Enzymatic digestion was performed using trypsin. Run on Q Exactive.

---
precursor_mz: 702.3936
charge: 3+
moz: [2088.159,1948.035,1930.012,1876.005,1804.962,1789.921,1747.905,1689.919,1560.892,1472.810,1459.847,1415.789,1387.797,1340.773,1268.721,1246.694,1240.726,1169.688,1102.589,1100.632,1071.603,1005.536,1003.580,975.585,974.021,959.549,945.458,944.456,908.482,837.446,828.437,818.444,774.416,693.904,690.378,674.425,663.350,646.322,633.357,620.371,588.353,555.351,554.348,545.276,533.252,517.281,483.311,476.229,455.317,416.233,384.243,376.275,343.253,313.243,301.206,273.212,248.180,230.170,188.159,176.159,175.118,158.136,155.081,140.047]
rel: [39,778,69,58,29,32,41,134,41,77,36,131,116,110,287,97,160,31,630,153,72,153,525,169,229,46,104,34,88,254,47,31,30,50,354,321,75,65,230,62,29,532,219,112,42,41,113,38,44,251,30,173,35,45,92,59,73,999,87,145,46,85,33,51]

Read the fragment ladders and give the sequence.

Given a precursor m/z of 702.3936 and a charge of 3+, the neutral mass equals 2104.159 Da.

y-ion ladder, read starting at the C-terminus, from H2O plus a proton (19.018):
y1 376.275: +357.257 = K(+229.16)
y3 633.357: +257.082 = a gap that may be C(+57.02) + P, or E + Q (this step gives no order)
y4 690.378: +57.021 = G
y5 837.446: +147.068 = F
y6 908.482: +71.036 = A
y7 1005.536: +97.054 = P
y8 1102.589: +97.053 = P
y9 1459.847: +357.258 = K(+229.16)
y10 1560.892: +101.045 = T
y12 1804.962: +244.070 = a gap that may be D + E, or M(+15.99) + P (this step gives no order)
The gap from the last y ion to the whole peptide (MH+) is 300.20, which corresponds to A with the terminal +229.16

b series read N-terminus first; origin at a proton (1.007):
b1 301.206: +300.199 = A with the terminal +229.16
b2 416.233: +115.027 = D
b3 545.276: +129.043 = E
b4 646.322: +101.046 = T
b5 1003.580: +357.258 = K(+229.16)
b6 1100.632: +97.052 = P
b8 1268.721: +168.089 = a gap that may be A + P (this step gives no order)
b9 1415.789: +147.068 = F
b10 1472.810: +57.021 = G
Going from the last b ion to the whole peptide (MH+ minus water): 614.35 = a gap, left open

From these steps alone: [TMT6plex]-ADETK[TMT6plex]PPAFG[257.082]K[TMT6plex].

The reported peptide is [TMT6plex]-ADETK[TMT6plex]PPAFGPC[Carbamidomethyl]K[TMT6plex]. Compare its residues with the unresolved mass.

PC[Carbamidomethyl] accounts for the 257.082 gap (calc. 257.083).
Calculated mass 2104.160 Da; observed 2104.159 Da.

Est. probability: 0.99
Annotated peaks: 155.081: internal GP, 230.170: tag ion, 273.212: a1, 301.206: b1, 376.275: y1, 416.233: b2, 455.317: internal K[TMT6plex]P, 517.281: a3, 545.276: b3, 588.353: internal ETK[TMT6plex], 633.357: y3, 646.322: b4, 690.378: y4, 837.446: y5, 908.482: y6, 975.585: a5, 1003.580: b5, 1005.536: y7, 1100.632: b6, 1102.589: y8, 1240.726: a8, 1268.721: b8, 1387.797: a9, 1415.789: b9, 1459.847: y9, 1472.810: b10, 1560.892: y10, 1804.962: y12